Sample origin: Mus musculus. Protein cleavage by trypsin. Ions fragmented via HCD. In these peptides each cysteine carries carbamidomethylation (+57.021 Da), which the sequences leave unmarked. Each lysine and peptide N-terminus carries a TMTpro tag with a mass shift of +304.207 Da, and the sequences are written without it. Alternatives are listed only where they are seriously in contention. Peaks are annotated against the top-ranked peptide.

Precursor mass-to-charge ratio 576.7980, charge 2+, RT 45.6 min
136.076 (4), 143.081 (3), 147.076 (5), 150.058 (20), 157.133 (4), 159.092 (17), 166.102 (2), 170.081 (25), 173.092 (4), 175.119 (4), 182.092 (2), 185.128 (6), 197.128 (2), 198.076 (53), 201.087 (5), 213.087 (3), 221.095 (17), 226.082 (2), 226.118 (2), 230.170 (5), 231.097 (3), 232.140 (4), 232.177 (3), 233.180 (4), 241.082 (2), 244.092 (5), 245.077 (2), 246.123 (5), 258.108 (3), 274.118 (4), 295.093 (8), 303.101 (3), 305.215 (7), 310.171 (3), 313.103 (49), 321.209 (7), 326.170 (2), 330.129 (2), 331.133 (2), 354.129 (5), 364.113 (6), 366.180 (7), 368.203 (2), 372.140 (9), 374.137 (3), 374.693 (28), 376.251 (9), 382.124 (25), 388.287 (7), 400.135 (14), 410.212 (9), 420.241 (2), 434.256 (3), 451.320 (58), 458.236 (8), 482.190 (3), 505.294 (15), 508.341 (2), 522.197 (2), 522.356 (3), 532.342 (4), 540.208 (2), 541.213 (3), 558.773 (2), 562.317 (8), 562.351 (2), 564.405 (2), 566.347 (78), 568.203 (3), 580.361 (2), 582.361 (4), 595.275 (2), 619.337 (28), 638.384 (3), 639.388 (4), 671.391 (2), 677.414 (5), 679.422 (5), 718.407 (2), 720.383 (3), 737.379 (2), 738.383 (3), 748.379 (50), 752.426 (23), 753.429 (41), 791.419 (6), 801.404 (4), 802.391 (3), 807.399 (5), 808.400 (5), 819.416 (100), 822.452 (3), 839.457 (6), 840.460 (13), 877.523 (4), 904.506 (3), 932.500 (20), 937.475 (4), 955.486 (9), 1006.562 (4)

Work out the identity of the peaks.
150.058 is y1 | 221.095 is y2 | 376.251 is b1 | 505.294 is b2 | 619.337 is b3 | 748.379 is b4 | 819.416 is b5 | 932.500 is b6 | 801.404 is b5-H2O | 802.391 is b5-NH3 | 720.383 is a4 | 791.419 is a5 | 904.506 is a6 | 305.215 is intact tag

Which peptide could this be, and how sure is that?
AENEALAM
Posterior probability: 99%